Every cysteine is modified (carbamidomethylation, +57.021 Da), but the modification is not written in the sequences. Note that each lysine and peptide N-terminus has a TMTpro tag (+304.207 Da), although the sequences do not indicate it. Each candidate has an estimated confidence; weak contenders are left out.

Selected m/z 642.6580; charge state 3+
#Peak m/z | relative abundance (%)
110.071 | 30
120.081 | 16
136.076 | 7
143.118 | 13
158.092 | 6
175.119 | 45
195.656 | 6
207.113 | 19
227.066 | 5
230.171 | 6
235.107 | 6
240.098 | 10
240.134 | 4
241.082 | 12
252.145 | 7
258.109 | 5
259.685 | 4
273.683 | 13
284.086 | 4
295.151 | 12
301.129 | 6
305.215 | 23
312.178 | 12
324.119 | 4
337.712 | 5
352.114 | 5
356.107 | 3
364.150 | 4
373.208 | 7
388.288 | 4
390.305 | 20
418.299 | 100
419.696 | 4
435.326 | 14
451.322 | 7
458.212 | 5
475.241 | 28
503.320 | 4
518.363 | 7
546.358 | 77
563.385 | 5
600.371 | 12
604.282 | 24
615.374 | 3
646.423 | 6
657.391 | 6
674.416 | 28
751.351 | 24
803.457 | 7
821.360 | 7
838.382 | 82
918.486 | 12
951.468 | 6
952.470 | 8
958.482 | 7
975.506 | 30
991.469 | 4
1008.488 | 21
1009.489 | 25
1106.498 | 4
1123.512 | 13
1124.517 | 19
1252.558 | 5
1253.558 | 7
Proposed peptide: LQQEDGISFEYHR
Chance of being right: 0.99
PTMs: only the fixed ones
Elemental formula: C79[13C]7H129N21[15N]2O27
Monoisotopic mass: 1924.9604 Da
Error: -4.3 ppm
Bond coverage: 12 of 12
Protein match: Carboxypeptidase E (CPE, P16870)
Residues: 43-55
Observed mass: 1924.952 Da
Residues whose order the peaks leave open: none
Peak annotations: 110.071: imm H, 120.081: imm F, 136.076: imm Y, 158.092: y1-NH3, 175.119: y1, 207.113: SF-CO internal, 235.107: SF internal, 240.098: QE-H2O internal, 258.109: QE internal, 295.151: y2-NH3, 301.129: YH internal, 305.215: intact tag, 312.178: y2, 364.150: SFE internal, 390.305: a1, 418.299: b1, 419.696: y6++, 458.212: y3-NH3, 475.241: y3, 518.363: a2, 546.358: b2, 604.282: y4, 646.423: a3, 657.391: b3-NH3, 674.416: b3, 751.351: y5, 803.457: b4, 821.360: y6-NH3, 838.382: y6, 918.486: b5, 951.468: y7, 958.482: b6-NH3, 975.506: b6, 991.469: y8-NH3, 1008.488: y8, 1009.489: y8 isotope, 1106.498: y9-NH3, 1123.512: y9, 1124.517: y9 isotope, 1252.558: y10

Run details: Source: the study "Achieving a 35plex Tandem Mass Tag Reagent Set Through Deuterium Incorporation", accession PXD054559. The sample under study is from Homo sapiens. The sample: material: cells. Digestion was done with trypsin. Fragmentation mode: HCD.